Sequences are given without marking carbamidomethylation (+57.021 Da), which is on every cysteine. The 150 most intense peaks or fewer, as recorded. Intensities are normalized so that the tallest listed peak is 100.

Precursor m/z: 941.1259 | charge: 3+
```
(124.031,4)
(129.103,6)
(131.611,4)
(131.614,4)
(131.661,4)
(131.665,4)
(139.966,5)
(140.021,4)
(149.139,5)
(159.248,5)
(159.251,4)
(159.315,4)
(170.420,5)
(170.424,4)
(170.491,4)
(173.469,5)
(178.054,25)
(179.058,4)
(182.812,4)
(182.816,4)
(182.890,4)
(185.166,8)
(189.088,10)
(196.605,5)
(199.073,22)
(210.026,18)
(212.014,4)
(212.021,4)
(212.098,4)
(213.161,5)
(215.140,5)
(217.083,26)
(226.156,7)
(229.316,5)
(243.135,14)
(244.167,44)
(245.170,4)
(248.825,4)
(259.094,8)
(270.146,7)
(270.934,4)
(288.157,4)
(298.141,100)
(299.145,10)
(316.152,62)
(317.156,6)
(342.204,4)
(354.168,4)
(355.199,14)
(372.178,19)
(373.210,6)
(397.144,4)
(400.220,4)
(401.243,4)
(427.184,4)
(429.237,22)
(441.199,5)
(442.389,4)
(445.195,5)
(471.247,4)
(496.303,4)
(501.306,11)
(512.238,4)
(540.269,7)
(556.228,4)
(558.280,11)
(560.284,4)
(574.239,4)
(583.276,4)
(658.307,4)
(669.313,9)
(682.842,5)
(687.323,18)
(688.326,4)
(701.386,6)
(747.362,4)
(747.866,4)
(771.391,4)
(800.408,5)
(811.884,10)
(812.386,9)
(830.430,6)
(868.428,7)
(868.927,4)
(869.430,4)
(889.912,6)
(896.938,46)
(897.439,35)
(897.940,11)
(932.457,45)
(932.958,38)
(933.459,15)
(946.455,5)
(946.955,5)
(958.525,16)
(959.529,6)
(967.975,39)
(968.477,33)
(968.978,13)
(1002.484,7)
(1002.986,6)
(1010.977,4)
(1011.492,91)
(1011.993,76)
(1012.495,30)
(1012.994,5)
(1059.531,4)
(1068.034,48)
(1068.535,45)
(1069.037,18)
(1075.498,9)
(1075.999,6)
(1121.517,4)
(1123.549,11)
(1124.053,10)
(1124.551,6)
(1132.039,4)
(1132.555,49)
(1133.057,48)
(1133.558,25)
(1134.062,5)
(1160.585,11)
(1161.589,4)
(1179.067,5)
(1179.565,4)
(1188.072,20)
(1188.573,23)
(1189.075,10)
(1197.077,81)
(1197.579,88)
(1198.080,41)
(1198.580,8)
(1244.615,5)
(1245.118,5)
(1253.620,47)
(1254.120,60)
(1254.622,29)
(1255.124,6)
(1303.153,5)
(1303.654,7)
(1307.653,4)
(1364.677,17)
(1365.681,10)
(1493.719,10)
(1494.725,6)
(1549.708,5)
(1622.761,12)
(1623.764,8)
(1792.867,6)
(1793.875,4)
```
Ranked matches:
#1 DTVIEELSAAGIEEGFSDKEAEKEPK: 99%
Bond coverage: 21 of 25
Protein match: Small ribosomal subunit protein bS6 (RpsF, Q1Q7G9)
Residues: 93-118
Species: Kuenenia stuttgartiensis
Order not shown by the fragments: D1-T2, S17-D18, A21-E22, P25-K26
Peak assignments: 129.103 y1-H2O; 185.166 int. VI-CO; 189.088 a2; 199.073 b2-H2O; 213.161 int. VI; 215.140 int. IE-CO; 217.083 b2; 226.156 y2-H2O; 243.135 int. IE; 244.167 y2; 245.170 y2 isotope; 259.094 int. EE; 288.157 a3; 298.141 b3-H2O; 299.145 b3-H2O isotope; 316.152 b3; 317.156 b3 isotope; 342.204 int. VIE; 354.168 int. IEE-H2O; 355.199 y3-H2O; 372.178 int. IEE; 373.210 y3; 401.243 a4; 429.237 b4; 471.247 int. VIEE; 501.306 y4; 540.269 b5-H2O; 558.280 b5; 669.313 b6-H2O; 682.842 y12^2+; 687.323 b6; 688.326 b6 isotope; 701.386 y6; 747.362 y13^2+; 747.866 y13^2+ isotope; 800.408 b7; 811.884 y14^2+; 812.386 y14^2+ isotope; 830.430 y7; 868.428 y15^2+; 868.927 y15^2+ isotope; 869.430 y15^2+ 2nd isotope; 896.938 y16^2+; 897.439 y16^2+ isotope; 897.940 y16^2+ 2nd isotope; 932.457 y17^2+; 932.958 y17^2+ isotope; 933.459 y17^2+ 2nd isotope; 958.525 y8; 959.529 y8 isotope; 967.975 y18^2+; 968.477 y18^2+ isotope; 968.978 y18^2+ 2nd isotope; 1002.484 y19-H2O^2+; 1002.986 y19-H2O^2+ isotope; 1011.492 y19^2+; 1011.993 y19^2+ isotope; 1012.495 y19^2+ 2nd isotope; 1012.994 y19^2+ 3rd isotope; 1059.531 y20-NH3^2+; 1068.034 y20^2+; 1068.535 y20^2+ isotope; 1069.037 y20^2+ 2nd isotope; 1123.549 y21-H2O^2+; 1124.053 y21-H2O^2+ isotope; 1124.551 y21-H2O^2+ 2nd isotope; 1132.555 y21^2+; 1133.057 y21^2+ isotope; 1133.558 y21^2+ 2nd isotope; 1134.062 y21^2+ 3rd isotope; 1160.585 y10; 1161.589 y10 isotope; 1188.072 y22-H2O^2+; 1188.573 y22-H2O^2+ isotope; 1189.075 y22-H2O^2+ 2nd isotope; 1197.077 y22^2+; 1197.579 y22^2+ isotope; 1198.080 y22^2+ 2nd isotope; 1198.580 y22^2+ 3rd isotope; 1244.615 y23-H2O^2+; 1245.118 y23-H2O^2+ isotope; 1253.620 y23^2+; 1254.120 y23^2+ isotope; 1254.622 y23^2+ 2nd isotope; 1255.124 y23^2+ 3rd isotope; 1303.153 y24^2+; 1303.654 y24^2+ isotope; 1307.653 y11; 1364.677 y12; 1365.681 y12 isotope; 1493.719 y13; 1494.725 y13 isotope; 1622.761 y14; 1623.764 y14 isotope; 1792.867 y16; 1793.875 y16 isotope

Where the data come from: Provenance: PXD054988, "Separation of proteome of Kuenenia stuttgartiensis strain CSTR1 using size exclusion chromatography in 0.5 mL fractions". Sampled organism(s): Candidatus Kuenenia stuttgartensis. Recorded for this sample: run type: fraction series; strain: CSTR1; material: cell extract; extract: size exclusion fraction F18 (0.5 mL); fraction: F18. Protease for the digest: trypsin. Tandem mass spectra were obtained on Orbitrap Fusion by means of HCD fragmentation.